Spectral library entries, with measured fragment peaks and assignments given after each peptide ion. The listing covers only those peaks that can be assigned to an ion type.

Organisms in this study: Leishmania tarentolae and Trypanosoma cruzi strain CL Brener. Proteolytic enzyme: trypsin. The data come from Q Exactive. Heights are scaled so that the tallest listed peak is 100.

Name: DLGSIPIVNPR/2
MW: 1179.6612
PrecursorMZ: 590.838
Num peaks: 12
86.098 13 immonium L/I
201.125 22 a2
229.121 17 b2
286.142 9 b3
348.216 9 y6++
355.162 28 b4-H2O
373.176 13 b4
468.252 7 b5-H2O
485.285 3 y4
695.424 100 y6
808.510 4 y7
952.557 11 y9
Posterior probability: 99%

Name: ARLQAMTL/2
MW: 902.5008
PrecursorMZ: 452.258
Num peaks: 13
74.061 50 immonium T
86.097 100 immonium L/I
104.054 43 immonium M
132.102 41 y1
215.140 8 y2-H2O
233.150 52 y2
346.181 8 y3-H2O
443.255 10 parent-H2O++
469.290 20 b4
512.334 7 a5
540.328 59 b5
643.374 23 a6
671.370 40 b6
Posterior probability: 98%

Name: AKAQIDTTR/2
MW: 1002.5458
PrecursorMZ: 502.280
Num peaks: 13
84.081 19 immonium K-NH3
175.120 7 y1
183.113 5 b2-NH3
200.139 43 b2
253.166 5 b3-H2O
271.178 12 b3
377.215 22 y3
458.248 4 y8-NH3++
466.764 26 y8++
492.244 17 y4
605.324 26 y5
733.388 34 y6
804.423 100 y7
Posterior probability: 99%

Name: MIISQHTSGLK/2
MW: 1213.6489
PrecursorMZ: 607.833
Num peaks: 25
86.097 20 immonium L/I
101.071 2 immonium Q
104.054 10 immonium M
129.103 5 y1-H2O
130.087 3 y1-NH3
147.113 9 y1
201.125 2 internal-IS
216.098 2 internal-SQ
217.137 100 a2
245.132 40 b2
358.216 5 b3
404.250 6 y4
429.229 11 y8++
476.765 2 y9-H2O++
485.771 11 y9++
505.297 9 y5
542.306 5 y10++
642.357 16 y6
753.390 6 y7-NH3
770.414 6 y7
839.445 2 y8-H2O
857.448 46 y8
952.525 5 y9-H2O
970.534 44 y9
1083.611 3 y10
Posterior probability: 99%